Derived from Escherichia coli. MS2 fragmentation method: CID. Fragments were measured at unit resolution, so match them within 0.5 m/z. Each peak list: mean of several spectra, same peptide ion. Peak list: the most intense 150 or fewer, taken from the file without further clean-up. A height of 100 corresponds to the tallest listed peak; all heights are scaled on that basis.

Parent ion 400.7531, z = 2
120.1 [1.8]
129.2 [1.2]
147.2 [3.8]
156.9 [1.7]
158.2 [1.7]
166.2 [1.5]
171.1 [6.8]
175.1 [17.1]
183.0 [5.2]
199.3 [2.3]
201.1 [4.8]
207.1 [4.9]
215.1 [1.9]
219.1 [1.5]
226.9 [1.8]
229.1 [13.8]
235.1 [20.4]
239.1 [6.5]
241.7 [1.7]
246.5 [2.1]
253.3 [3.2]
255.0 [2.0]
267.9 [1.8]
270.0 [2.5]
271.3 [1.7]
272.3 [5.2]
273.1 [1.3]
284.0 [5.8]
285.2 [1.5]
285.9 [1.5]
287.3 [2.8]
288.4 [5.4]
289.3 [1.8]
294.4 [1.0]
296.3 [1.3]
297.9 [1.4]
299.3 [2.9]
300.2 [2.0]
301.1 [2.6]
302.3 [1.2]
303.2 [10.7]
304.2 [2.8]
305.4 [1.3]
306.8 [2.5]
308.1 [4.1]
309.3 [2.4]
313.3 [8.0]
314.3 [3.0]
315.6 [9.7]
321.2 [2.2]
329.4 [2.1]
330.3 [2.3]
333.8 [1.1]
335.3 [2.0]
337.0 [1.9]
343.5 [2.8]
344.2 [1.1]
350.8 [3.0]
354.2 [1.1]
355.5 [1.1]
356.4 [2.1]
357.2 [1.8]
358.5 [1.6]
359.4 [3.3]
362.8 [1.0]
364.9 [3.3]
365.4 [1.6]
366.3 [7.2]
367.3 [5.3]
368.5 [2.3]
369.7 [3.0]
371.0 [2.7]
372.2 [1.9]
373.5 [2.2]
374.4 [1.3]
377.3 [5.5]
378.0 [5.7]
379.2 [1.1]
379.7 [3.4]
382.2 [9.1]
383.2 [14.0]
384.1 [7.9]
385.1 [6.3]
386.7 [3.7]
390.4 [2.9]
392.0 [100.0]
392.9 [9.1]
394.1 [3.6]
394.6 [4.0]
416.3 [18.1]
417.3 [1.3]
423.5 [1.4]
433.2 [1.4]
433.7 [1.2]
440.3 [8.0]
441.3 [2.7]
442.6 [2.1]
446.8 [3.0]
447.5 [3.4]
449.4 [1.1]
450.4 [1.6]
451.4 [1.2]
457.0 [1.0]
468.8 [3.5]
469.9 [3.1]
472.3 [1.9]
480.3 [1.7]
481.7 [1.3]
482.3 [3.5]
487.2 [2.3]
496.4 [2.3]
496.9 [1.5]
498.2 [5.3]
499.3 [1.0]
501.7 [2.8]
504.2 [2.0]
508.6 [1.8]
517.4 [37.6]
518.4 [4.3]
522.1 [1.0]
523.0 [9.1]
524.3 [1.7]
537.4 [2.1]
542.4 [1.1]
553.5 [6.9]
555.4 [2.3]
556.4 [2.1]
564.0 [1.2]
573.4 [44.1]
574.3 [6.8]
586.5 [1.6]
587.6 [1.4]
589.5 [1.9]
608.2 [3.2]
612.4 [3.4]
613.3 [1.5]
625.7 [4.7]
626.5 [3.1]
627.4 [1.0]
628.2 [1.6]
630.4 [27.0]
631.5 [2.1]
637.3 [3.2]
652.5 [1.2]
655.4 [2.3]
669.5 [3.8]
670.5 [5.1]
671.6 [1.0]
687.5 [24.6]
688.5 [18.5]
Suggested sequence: IGLTLQR - 99%
Modified residues: none
Molecular formula: C35H65N11O10
Calculated monoisotopic mass: 799.4916 Da
Matched intensity: 35%
Bond coverage: 6 of 6
Peaks accounted for: b2 171.1, y1 175.1, y2 303.2, y5^2+ 315.6, p-18^2+ 392.0, y3 416.3, y3 iso1 417.3, y4 517.4, y4 iso1 518.4, y5-18 612.4, y5-18 iso1 613.3, y5 630.4, y5 iso1 631.5, y6 687.5